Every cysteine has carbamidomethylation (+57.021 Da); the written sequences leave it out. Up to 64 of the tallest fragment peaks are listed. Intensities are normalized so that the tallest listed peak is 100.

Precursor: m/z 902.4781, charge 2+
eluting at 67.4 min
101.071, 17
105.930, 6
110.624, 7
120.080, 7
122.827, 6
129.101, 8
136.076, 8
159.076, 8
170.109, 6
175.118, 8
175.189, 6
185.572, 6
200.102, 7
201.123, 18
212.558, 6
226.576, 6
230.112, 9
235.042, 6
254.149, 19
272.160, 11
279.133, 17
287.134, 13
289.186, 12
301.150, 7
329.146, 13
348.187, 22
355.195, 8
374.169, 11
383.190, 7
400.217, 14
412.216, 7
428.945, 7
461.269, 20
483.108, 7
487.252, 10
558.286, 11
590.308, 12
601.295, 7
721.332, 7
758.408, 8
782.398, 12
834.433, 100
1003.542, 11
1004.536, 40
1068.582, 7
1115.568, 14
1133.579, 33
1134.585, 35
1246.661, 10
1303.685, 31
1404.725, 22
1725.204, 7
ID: LSAQTGIEGLPFEINSK
Match confidence: almost certain, 99%
Alternatives: none close
Chemical formula: C80H130N20O27
Theoretical neutral mass: 1802.9414 Da
Precursor error: +0.1 ppm
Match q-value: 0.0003
Source protein: Multivesicular body subunit 12B-like (LOC116300794, A0A6P8IFS0)
Location: 219-235
Precursor neutral mass: 1802.942 Da
What each peak is:
101.071 → immonium Q
120.080 → immonium F
129.101 → y1-H2O
159.076 → internal SA
200.102 → internal AQ
201.123 → b2
230.112 → internal QT
254.149 → b3-H2O
272.160 → b3
287.134 → internal SAQ
301.150 → internal AQT
348.187 → y3
374.169 → internal PFE
383.190 → b4-NH3
400.217 → b4
461.269 → y4
487.252 → internal LPFE
558.286 → b6
590.308 → y5
601.295 → internal PFEIN
782.398 → b8-H2O
834.433 → y7
1004.536 → y9
1115.568 → y10-H2O
1133.579 → y10
1134.585 → y10 M+1
1246.661 → y11
1303.685 → y12
1404.725 → y13

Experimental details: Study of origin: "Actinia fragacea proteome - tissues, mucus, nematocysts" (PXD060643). Organism: Actinia fragacea. The sample: material: nematocysts; extract: SDT buffer protein extract, trypsin digest. Protein cleavage by trypsin. Data were collected on Q Exactive HF.